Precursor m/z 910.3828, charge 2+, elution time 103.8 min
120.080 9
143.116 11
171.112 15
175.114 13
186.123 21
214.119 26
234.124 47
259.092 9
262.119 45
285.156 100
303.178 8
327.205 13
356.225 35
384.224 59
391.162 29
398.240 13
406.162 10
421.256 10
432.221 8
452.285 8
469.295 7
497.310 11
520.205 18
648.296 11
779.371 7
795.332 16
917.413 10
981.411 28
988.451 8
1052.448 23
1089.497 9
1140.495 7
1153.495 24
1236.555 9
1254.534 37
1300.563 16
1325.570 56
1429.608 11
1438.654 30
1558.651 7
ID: NFEEFTAWM(ox)TDEQR
Match probability: 99%
Calculated mass: 1818.7519 Da
Precursor mass error: -0.5 ppm
Share of listed intensity explained: 40%
Cleavages seen: 10 of 13
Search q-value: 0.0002
Protein match: F-BAR domain-containing protein (HPBE_LOCUS9834, A0A3P7ZEG5)
Measured neutral mass: 1818.751 Da
Residues the ladder does not order: N1-F2, T10-D11, Q13-R14
Peak annotations:
120.080 9 F immonium
143.116 11 ?
171.112 15 ?
175.114 13 ?
186.123 21 ?
214.119 26 ?
234.124 47 a2+
259.092 9 ?
262.119 45 b2+
285.156 100 ?
303.178 8 y2+
327.205 13 ?
356.225 35 ?
384.224 59 ?
391.162 29 b3+
398.240 13 ?
406.162 10 FEE internal
421.256 10 ?
432.221 8 y3+
452.285 8 ?
469.295 7 ?
497.310 11 ?
520.205 18 b4+
648.296 11 y5+
779.371 7 ?
795.332 16 y6+
917.413 10 y7-CH4SO+
981.411 28 y7+
988.451 8 y8-CH4SO+
1052.448 23 y8+
1089.497 9 y9-CH4SO+
1140.495 7 ?
1153.495 24 y9+
1236.555 9 ?
1254.534 37 ?
1300.563 16 y10+
1325.570 56 ?
1429.608 11 y11+
1438.654 30 ?
1558.651 7 y12+

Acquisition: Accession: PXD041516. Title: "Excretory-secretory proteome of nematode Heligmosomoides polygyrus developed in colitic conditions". The material is from Heligmosomoides polygyrus bakeri. Experimental condition: material: excretory-secretory products; time: L4 stage (6 days post infection). The digestion used trypsin. Acquisition was done on LTQ Orbitrap Elite.